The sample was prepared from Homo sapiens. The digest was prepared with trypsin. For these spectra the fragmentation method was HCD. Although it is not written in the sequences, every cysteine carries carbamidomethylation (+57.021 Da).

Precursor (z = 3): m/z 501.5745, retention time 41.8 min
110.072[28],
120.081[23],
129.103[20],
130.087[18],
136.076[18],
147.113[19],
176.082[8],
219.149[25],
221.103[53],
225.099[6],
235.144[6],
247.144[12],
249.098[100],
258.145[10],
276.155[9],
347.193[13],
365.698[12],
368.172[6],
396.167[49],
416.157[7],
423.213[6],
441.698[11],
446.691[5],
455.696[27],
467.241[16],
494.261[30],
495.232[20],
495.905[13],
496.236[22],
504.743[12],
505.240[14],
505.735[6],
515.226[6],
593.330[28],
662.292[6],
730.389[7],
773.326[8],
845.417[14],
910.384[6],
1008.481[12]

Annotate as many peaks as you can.
147.113 -> y1; 276.155 -> y2; 347.193 -> y3; 494.261 -> y4; 593.330 -> y5; 730.389 -> y6; 365.698 -> y6^2+; 845.417 -> y7; 423.213 -> y7^2+; 1008.481 -> y8; 504.743 -> y8^2+; 249.098 -> b2; 396.167 -> b3; 495.232 -> b4; 773.326 -> b6; 910.384 -> b7; 455.696 -> b7^2+; 129.103 -> y1-H2O; 130.087 -> y1-NH3; 258.145 -> y2-H2O; 446.691 -> b7-H2O^2+; 221.103 -> a2; 368.172 -> a3; 467.241 -> a4; 219.149 -> internal-FV-CO; 247.144 -> internal-FV; 416.157 -> internal-YDH; 515.226 -> internal-VYDH; 110.072 -> imm(H); 120.081 -> imm(F); 136.076 -> imm(Y); 505.240 -> y8^2+ iso1

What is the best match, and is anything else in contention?
(pyro)-QHFVYDHVFAEK
P(correct): 0.99
Also possible: none found